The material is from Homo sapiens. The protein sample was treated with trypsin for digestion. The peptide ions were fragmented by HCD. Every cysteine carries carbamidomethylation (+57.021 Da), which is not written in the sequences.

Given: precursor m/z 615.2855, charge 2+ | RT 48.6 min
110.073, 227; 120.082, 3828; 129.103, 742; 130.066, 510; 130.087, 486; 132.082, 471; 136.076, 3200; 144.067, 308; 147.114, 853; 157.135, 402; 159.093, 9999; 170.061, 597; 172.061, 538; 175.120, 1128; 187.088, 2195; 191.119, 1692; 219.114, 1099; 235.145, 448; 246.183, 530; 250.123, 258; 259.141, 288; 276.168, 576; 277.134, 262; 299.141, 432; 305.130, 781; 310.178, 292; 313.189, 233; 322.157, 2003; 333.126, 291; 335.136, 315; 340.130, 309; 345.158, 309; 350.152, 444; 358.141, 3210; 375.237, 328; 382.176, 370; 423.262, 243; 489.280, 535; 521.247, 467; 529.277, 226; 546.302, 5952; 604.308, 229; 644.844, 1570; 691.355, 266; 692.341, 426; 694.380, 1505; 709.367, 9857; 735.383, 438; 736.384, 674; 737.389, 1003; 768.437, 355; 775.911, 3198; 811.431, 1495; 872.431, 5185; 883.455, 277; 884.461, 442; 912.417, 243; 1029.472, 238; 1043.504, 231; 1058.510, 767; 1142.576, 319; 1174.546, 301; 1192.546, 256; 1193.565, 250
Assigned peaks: Imm-Y 136.08 | a1 144.07 | Imm-W 159.09 | b1 172.06 | y1 175.12 | y2-NH3 259.14 | y2 276.17 | internal WY-CO 322.16 | internal YGN 335.14 | b2-H2O 340.13 | internal WY 350.15 | b2 358.14 | y3 375.24 | y4 489.28 | y8-NH3(2+) 521.25 | y5-NH3 529.28 | y5 546.30 | y6-H2O 691.36 | y6-NH3 692.34 | y6 709.37 | y7 872.43 | y8 1058.51
Peptide: [+42.0106]-EWYYGNVTR
Match confidence: 99%
Modifications: acetylation on the N-terminus; Calculated mass: 1228.5513 Da; Precursor mass error: +4.2 ppm; Backbone bonds with an ion: 8 of 8; Species: Homo sapiens; Residues whose order the peaks leave open: none